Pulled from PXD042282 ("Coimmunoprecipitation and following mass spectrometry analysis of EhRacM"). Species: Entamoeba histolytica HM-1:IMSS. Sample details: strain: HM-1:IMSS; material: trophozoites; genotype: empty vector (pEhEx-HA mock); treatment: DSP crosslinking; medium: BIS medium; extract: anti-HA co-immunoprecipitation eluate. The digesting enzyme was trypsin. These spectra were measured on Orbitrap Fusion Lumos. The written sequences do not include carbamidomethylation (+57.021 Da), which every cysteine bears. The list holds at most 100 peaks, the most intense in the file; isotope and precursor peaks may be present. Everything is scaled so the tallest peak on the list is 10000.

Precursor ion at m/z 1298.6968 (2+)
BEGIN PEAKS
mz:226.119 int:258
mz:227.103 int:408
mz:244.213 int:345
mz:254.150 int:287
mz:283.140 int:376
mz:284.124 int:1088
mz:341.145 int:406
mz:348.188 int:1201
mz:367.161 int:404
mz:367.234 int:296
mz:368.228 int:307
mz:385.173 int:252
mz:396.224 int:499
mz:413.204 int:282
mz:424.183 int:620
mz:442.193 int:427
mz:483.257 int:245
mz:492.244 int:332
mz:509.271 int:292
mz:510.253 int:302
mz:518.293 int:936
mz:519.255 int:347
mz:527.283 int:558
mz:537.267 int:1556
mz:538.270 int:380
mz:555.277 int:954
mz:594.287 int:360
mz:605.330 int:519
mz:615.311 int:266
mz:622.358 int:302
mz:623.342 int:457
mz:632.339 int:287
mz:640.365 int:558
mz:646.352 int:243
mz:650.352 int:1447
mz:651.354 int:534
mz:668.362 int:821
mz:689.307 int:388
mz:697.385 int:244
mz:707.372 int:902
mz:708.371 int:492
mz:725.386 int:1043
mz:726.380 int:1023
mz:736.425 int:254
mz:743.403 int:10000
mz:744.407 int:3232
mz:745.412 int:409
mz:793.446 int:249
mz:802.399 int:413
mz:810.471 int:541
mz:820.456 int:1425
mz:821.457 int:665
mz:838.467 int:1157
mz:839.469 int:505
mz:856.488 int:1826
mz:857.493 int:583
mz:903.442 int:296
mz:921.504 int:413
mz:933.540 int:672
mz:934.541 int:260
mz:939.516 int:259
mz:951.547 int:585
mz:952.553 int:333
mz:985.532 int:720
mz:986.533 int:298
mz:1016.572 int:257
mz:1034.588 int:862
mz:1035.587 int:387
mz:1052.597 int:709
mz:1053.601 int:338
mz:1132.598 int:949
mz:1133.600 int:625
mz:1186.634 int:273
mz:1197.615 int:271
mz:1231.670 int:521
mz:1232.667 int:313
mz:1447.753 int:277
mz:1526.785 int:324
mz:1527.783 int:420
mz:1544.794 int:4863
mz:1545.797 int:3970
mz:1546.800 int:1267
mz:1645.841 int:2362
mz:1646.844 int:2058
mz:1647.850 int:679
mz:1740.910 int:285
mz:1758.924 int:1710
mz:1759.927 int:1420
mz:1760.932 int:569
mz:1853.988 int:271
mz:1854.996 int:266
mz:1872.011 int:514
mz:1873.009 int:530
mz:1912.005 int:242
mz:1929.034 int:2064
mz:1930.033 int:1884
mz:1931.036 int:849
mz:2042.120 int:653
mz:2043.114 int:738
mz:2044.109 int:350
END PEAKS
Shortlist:
* GPEGTLLGLLTPSEVFELPQGISNK | confident, 99%
Modified residues: none
Monoisotopic mass: 2595.3796 Da
Bonds covered: 18 of 24
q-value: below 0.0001
From protein: adenylyl-sulfate kinase (EHI_179080, C4LUW9)
Organism: Entamoeba histolytica
Ions assigned: 348.188 y3, 518.293 y5, 646.352 y6, 743.403 y7, 856.488 y8, 985.532 y9, 1132.598 y10, 1231.670 y11, 1447.753 y13, 1544.794 y14, 1645.841 y15, 1758.924 y16, 1872.011 y17, 1929.034 y18, 2042.120 y19, 284.124 b3, 341.145 b4, 442.193 b5, 555.277 b6, 668.362 b7, 725.386 b8, 838.467 b9, 951.547 b10, 1052.597 b11, 1740.910 b17, 1853.988 b18, 726.380 y7-NH3, 1526.785 y14-H2O, 1912.005 y18-NH3, 424.183 b5-H2O, 537.267 b6-H2O, 650.352 b7-H2O, 707.372 b8-H2O, 820.456 b9-H2O, 933.540 b10-H2O, 1034.588 b11-H2O, 527.283 a6, 640.365 a7, 697.385 a8, 810.471 a9, 226.119 internal PQ, 227.103 internal PE, 283.140 internal PQG, 385.173 internal PEGT, 396.224 internal LPQG, 413.204 internal PSEV, 483.257 internal PQGIS, 538.270 b6-H2O M+1, 651.354 b7-H2O M+1, 708.371 b8-H2O M+1, 744.407 y7 M+1, 745.412 y7 M+2, 821.457 b9-H2O M+1, 839.469 b9 M+1, 857.493 y8 M+1, 934.541 b10-H2O M+1, 952.553 b10 M+1, 986.533 y9 M+1, 1035.587 b11-H2O M+1, 1053.601 b11 M+1, 1133.600 y10 M+1, 1232.667 y11 M+1, 1527.783 y14-H2O M+1, 1545.797 y14 M+1, 1546.800 y14 M+2, 1646.844 y15 M+1, 1647.850 y15 M+2, 1759.927 y16 M+1, 1760.932 y16 M+2, 1854.996 b18 M+1, 1873.009 y17 M+1, 1930.033 y18 M+1, 1931.036 y18 M+2, 2043.114 y19 M+1, 2044.109 y19 M+2